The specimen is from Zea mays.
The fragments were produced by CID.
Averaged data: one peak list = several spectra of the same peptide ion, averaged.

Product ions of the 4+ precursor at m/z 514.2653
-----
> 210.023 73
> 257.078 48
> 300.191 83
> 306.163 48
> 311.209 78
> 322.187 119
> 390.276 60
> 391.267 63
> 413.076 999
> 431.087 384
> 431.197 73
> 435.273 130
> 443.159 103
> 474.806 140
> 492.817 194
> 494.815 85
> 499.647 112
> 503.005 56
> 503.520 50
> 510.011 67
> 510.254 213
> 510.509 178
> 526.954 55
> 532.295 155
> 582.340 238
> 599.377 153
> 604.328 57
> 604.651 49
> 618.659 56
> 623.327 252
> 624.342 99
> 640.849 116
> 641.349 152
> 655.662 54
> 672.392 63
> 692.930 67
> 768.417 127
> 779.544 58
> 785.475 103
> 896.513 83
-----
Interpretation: WGTDWKGQAQKWFLFR, almost certain
PTMs: none | Backbone bonds with an ion: 9 of 15 | Order not fixed by the main ion series: T3-D4, W5-K6, G7-Q10, F15-R16
Marked peaks:
y2	322.187
y3	435.273
parent-NH3 4+	510.011
y12 3+	532.295
y4	582.340
y14 3+	604.328
y15 3+	623.327
y10 2+	640.849
y10 2+ isotope	641.349
y5	768.417
y6	896.513